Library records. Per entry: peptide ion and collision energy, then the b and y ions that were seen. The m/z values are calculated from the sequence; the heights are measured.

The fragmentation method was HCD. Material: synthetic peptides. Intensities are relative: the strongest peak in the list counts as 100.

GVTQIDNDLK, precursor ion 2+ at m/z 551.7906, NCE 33
147.113 : 13 = y1
157.097 : 33 = b2
258.145 : 12 = b3
260.197 : 33 = y2
375.224 : 5 = y3
386.203 : 4 = b4
423.222 : 4 = y7++
473.746 : 13 = y8++
489.267 : 17 = y4
499.287 : 2 = b5
604.294 : 53 = y5
717.378 : 100 = y6
845.436 : 23 = y7
946.484 : 45 = y8
956.468 : 1 = b9

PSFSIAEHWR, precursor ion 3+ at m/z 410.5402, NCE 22
175.119 : 8 = y1
185.092 : 21 = b2
249.632 : 15 = y3++
314.154 : 4 = y4++
332.160 : 2 = b3
349.672 : 13 = y5++
361.198 : 22 = y2
406.214 : 10 = y6++
419.193 : 7 = b4
435.211 : 6 = b8++
449.730 : 35 = y7++
498.257 : 26 = y3
523.264 : 58 = y8++
532.277 : 7 = b5
566.780 : 100 = y9++
603.314 : 6 = b6
627.300 : 19 = y4
698.337 : 29 = y5
811.421 : 6 = y6

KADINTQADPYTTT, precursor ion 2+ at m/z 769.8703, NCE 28
120.066 : 4 = y1
200.139 : 1 = b2
221.113 : 30 = y2
315.166 : 4 = b3
322.161 : 9 = y3
386.203 : 1 = b7++
421.722 : 2 = b8++
428.250 : 7 = b4
479.235 : 9 = b9++
527.762 : 20 = b10++
542.293 : 4 = b5
582.277 : 24 = y5
609.293 : 3 = b11++
643.341 : 6 = b6
659.817 : 9 = b12++
697.304 : 5 = y6
771.400 : 9 = b7
842.437 : 18 = b8
957.464 : 100 = b9
1054.516 : 4 = b10
1217.580 : 28 = b11
1318.627 : 11 = b12

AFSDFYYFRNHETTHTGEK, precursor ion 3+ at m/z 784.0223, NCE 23
147.113 : 4 = y1
219.113 : 19 = b2
306.145 : 7 = b3
333.177 : 3 = y3
421.172 : 6 = b4
434.225 : 3 = y4
520.244 : 3 = y9++
568.240 : 3 = b5
655.316 : 4 = y11++
672.331 : 3 = y6
724.823 : 4 = b11++
728.850 : 10 = y12++
731.304 : 3 = b6
773.379 : 8 = y7
789.344 : 12 = b12++
810.382 : 30 = y13++
891.913 : 31 = y14++
902.421 : 6 = y8
958.921 : 3 = b15++
965.448 : 25 = y15++
1009.445 : 3 = b16++
1022.961 : 25 = y16++
1066.477 : 100 = y17++
1102.477 : 4 = b18++

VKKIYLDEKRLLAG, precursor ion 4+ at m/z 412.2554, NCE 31
147.076 : 58 = y2
228.171 : 22 = b2
235.178 : 5 = b4++
260.160 : 3 = y3
316.710 : 7 = b5++
329.224 : 18 = y6++
356.266 : 7 = b3
373.252 : 7 = b6++
393.745 : 100 = y7++
425.259 : 13 = b10+++
430.766 : 54 = b7++
451.259 : 31 = y8++
462.954 : 12 = b11+++
469.350 : 12 = b4
473.617 : 9 = y12+++
495.287 : 4 = b8++
500.648 : 20 = b12+++
507.801 : 56 = y9++
516.315 : 76 = y13+++
524.328 : 10 = b13+++
529.346 : 15 = y5
559.334 : 11 = b9++
589.332 : 48 = y10++
632.413 : 8 = b5
637.385 : 15 = b10++
645.874 : 37 = y11++
657.441 : 13 = y6
693.927 : 4 = b11++
709.922 : 33 = y12++
786.483 : 9 = y7
860.524 : 5 = b7
901.510 : 16 = y8
1014.594 : 8 = y9
1177.658 : 4 = y10

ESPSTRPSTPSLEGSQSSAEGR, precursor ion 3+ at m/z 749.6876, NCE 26
217.082 : 34 = b2
232.140 : 22 = y2
361.183 : 11 = y3
367.675 : 8 = y7++
411.191 : 9 = y8++
432.220 : 21 = y4
504.223 : 5 = y10++
519.252 : 35 = y5
560.765 : 9 = y11++
606.284 : 82 = y6
620.812 : 17 = b12++
652.807 : 46 = y13++
658.315 : 14 = b6
685.333 : 19 = b13++
703.331 : 4 = y14++
713.844 : 11 = b14++
734.343 : 37 = y7
757.360 : 11 = b15++
795.374 : 9 = y16++
821.375 : 31 = y8
842.400 : 5 = b8
864.905 : 5 = b17++
878.396 : 100 = y9
923.948 : 7 = y18++
943.448 : 24 = b9
967.464 : 13 = y19++
1007.439 : 55 = y10
1015.991 : 58 = y20++
1120.523 : 7 = y11
1127.533 : 10 = b11
1240.617 : 12 = b12
1304.608 : 9 = y13
1369.659 : 10 = b13
1426.681 : 5 = b14

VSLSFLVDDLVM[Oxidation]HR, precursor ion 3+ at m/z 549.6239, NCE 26
156.593 : 1 = y2++
175.119 : 4 = y1
187.108 : 44 = b2
230.110 : 1 = y3++
279.644 : 1 = y4++
300.192 : 2 = b3
312.178 : 6 = y2
336.187 : 2 = y5++
387.224 : 4 = b4
393.700 : 3 = y6++
451.213 : 5 = y7++
459.213 : 10 = y3
500.748 : 15 = y8++
534.292 : 1 = b5
557.290 : 25 = y9++
558.282 : 11 = y4
630.824 : 41 = y10++
647.376 : 2 = b6
671.366 : 5 = y5
674.340 : 93 = y11++
730.882 : 96 = y12++
746.445 : 1 = b7
774.398 : 100 = y13++
786.393 : 6 = y6
901.420 : 16 = y7
976.499 : 1 = b9
1000.488 : 11 = y8
1089.583 : 1 = b10
1113.572 : 3 = y9
1260.641 : 1 = y10
1347.673 : 1 = y11

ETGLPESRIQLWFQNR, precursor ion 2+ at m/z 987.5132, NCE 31
175.119 : 39 = y1
231.098 : 4 = b2
288.119 : 29 = b3
289.162 : 6 = y2
401.203 : 5 = b4
417.220 : 7 = y3
564.289 : 17 = y4
630.852 : 4 = y9++
674.368 : 98 = y10++
750.368 : 19 = y5
779.407 : 4 = b13++
787.415 : 32 = y12++
843.436 : 3 = b14++
843.957 : 10 = y13++
863.452 : 13 = y6
870.432 : 12 = b8
872.468 : 15 = y14++
922.992 : 100 = y15++
983.516 : 4 = b9
991.511 : 21 = y7
1104.595 : 21 = y8
1111.574 : 10 = b10
1224.658 : 11 = b11
1410.738 : 15 = b12
1557.806 : 14 = b13
1573.823 : 3 = y12
1685.865 : 5 = b14
1799.907 : 13 = b15

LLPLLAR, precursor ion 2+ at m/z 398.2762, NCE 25
175.119 : 2 = y1
227.175 : 12 = b2
246.156 : 2 = y2
285.192 : 100 = y5++
324.228 : 1 = b3
341.734 : 1 = y6++
359.240 : 16 = y3
472.324 : 12 = y4
569.377 : 78 = y5
682.461 : 1 = y6

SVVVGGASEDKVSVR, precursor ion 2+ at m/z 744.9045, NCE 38
175.119 : 19 = y1
187.108 : 97 = b2
274.187 : 4 = y2
286.176 : 58 = b3
361.219 : 14 = y3
495.764 : 2 = y9++
524.275 : 5 = y10++
552.786 : 24 = y11++
588.383 : 51 = y5
602.320 : 14 = y12++
651.854 : 4 = y13++
703.410 : 13 = y6
832.452 : 8 = y7
919.484 : 22 = y8
990.521 : 9 = y9
1029.521 : 1 = b11
1047.543 : 22 = y10
1104.564 : 100 = y11
1203.633 : 39 = y12
1302.701 : 10 = y13

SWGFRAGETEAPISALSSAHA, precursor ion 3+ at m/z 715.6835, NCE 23
227.114 : 8 = y2
274.119 : 20 = b2
331.140 : 2 = b3
372.188 : 1 = y8++
385.183 : 8 = y4
428.730 : 1 = y9++
446.209 : 2 = b8++
472.215 : 21 = y5
477.256 : 100 = y10++
478.208 : 1 = b4
496.733 : 3 = b9++
512.775 : 16 = y11++
561.254 : 21 = b10++
585.299 : 22 = y6
596.773 : 27 = b11++
627.820 : 1 = y13++
634.310 : 3 = b5
645.299 : 19 = b12++
656.336 : 21 = y7
701.841 : 6 = b13++
705.347 : 2 = b6
743.368 : 61 = y8
745.357 : 8 = b14++
762.368 : 1 = b7
780.876 : 3 = b15++
834.421 : 1 = y17++
837.418 : 2 = b16++
856.452 : 15 = y9
880.934 : 2 = b17++
891.411 : 7 = b8
907.955 : 2 = y18++
936.466 : 27 = y19++
953.505 : 78 = y10
992.458 : 5 = b9
1024.542 : 7 = y11
1121.501 : 20 = b10
1153.585 : 1 = y12
1192.538 : 70 = b11
1254.632 : 1 = y13
1402.675 : 2 = b13
1489.707 : 1 = b14
1560.744 : 1 = b15

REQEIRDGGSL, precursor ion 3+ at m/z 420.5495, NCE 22
132.102 : 16 = y1
219.134 : 3 = y2
406.722 : 1 = b6++
414.210 : 1 = b3
464.236 : 1 = b7++
492.746 : 1 = b8++
521.257 : 18 = b9++
543.252 : 3 = b4
564.773 : 100 = b10++
604.305 : 2 = y6

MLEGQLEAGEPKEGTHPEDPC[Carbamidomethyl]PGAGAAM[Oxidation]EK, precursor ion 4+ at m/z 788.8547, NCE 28
147.113 : 8 = y1
212.099 : 2 = y3++
245.132 : 100 = b2
276.155 : 5 = y2
283.136 : 3 = y5++
374.174 : 22 = b3
423.191 : 10 = y3
424.203 : 45 = y9++
431.196 : 2 = b4
494.228 : 13 = y4
504.218 : 6 = y10++
552.744 : 15 = y11++
559.254 : 7 = b5
565.265 : 5 = y5
622.286 : 32 = y6
672.339 : 5 = b6
683.646 : 2 = b19+++
693.324 : 13 = y7
698.979 : 5 = y20+++
723.305 : 49 = y14++
750.345 : 18 = y8
761.000 : 3 = y22+++
791.835 : 3 = y15++
801.381 : 6 = b7
827.693 : 11 = y24+++
844.377 : 9 = b24+++
847.398 : 89 = y9
854.404 : 5 = b16++
865.388 : 20 = y25+++
870.869 : 6 = y17++
872.418 : 3 = b8
908.074 : 3 = y26+++
927.081 : 39 = y27+++
929.440 : 2 = b9
935.391 : 5 = y18++
967.452 : 2 = b18++
970.096 : 60 = y28+++
1007.428 : 7 = y10
1007.790 : 15 = y29+++
1024.965 : 6 = b19++
1047.965 : 36 = y20++
1058.482 : 3 = b10
1104.481 : 70 = y11
1112.486 : 3 = y21++
1140.997 : 19 = y22++
1153.507 : 4 = b21++
1176.515 : 22 = y23++
1219.508 : 7 = y12
1241.036 : 14 = y24++
1266.062 : 4 = b24++
1297.578 : 7 = y25++
1445.604 : 17 = y14